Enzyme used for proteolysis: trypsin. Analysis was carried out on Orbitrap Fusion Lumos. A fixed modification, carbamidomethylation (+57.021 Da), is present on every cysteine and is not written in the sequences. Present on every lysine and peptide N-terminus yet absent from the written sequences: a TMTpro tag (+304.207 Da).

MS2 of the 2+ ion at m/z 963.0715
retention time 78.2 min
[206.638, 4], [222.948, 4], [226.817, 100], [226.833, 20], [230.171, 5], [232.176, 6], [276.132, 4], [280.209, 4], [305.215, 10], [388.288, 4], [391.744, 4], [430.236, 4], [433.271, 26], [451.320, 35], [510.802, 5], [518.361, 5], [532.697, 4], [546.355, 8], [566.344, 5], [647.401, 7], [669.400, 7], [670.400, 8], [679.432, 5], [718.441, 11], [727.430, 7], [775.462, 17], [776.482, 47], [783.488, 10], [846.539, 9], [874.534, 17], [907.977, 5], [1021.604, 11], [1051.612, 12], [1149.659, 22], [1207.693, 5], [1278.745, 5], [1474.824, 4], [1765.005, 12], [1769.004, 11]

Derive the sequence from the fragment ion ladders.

Charge 2+ and m/z 963.0715 put the neutral mass of the precursor at 1924.128 Da.

y fragments, read from the C-terminus, starting with one water and one proton (19.018):
y1 451.320: +432.302 = K(+304.21)
y2 566.344: +115.024 = D
y3 679.432: +113.088 = L/I
y4 776.482: +97.050 = P
y6 1051.612: +275.130 = tentatively F + Q, order unknown
y8 1207.693: +156.081 = tentatively G + V, order unknown
y9 1278.745: +71.052 = A
Step from the last y ion to MH+: 646.39 = tentatively R + W, after taking off the terminal +304.21, order unknown

b ladder from the N-terminus, baseline proton = 1.007:
b1 433.271: +432.264 = Q with the terminal +304.21
b2 546.355: +113.084 = L/I
b3 647.401: +101.046 = T
b4 718.441: +71.040 = A
b5 775.462: +57.021 = G
b6 874.534: +99.072 = V
b7 1021.604: +147.070 = F
b8 1149.659: +128.055 = Q
b 1474.824: +325.165 = a stretch that the mass alone does not identify
Between the last b ion and the whole peptide (MH+ - H2O): 432.30 = K(+304.21)

Answer: the peptide is QLTAGVFQPLDK, with calculated mass 1924.128 Da. The mass differences alone cannot distinguish L from I.

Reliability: 0.99
Assigned peaks: internal FQ 276.132, whole tag 305.215, b1 433.271, y1 451.320, a2 518.361, b2 546.355, y2 566.344, b3 647.401, y3 679.432, b4 718.441, b5 775.462, y4 776.482, a6 846.539, b6 874.534, b7 1021.604, y6 1051.612, b8 1149.659, y8 1207.693, y9 1278.745, b11 1474.824